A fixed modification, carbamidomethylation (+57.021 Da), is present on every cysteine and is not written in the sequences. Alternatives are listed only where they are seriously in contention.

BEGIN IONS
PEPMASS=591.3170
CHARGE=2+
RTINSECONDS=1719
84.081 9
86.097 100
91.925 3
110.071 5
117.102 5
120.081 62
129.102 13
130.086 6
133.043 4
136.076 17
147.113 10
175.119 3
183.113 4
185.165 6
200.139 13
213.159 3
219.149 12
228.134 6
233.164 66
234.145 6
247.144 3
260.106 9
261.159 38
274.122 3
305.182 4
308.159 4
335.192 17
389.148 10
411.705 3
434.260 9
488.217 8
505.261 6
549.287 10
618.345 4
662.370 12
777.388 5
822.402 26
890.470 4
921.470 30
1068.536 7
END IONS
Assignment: IFVCLDVTSK - 99%
Calculated monoisotopic mass: 1180.6162 Da; Mass error: +2.7 ppm; Explained intensity: 84%; Neutral mass: 1180.619 Da
Ions assigned:
- y1, 147.113
- y2, 234.145
- y3, 335.192
- y4, 434.260
- y5, 549.287
- y6, 662.370
- y7, 822.402
- y7(2+), 411.705
- y8, 921.470
- y9, 1068.536
- b2, 261.159
- y1-H2O, 129.102
- y1-NH3, 130.086
- a2, 233.164
- internal FV-CO, 219.149
- internal FV, 247.144
- internal VC, 260.106
- internal CL, 274.122
- internal CLD, 389.148
- internal VCLD, 488.217
- immonium K-NH3, 84.081
- immonium L/I, 86.097
- immonium F, 120.081
- immonium C(cam), 133.043

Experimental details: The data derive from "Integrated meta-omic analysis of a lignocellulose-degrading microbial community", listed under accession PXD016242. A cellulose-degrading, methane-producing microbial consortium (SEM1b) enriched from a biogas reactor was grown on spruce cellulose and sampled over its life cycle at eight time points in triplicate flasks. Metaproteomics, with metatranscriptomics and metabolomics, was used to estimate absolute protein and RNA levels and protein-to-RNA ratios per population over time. Enzyme: trypsin. MS2 spectra: HCD, acquired on Q Exactive.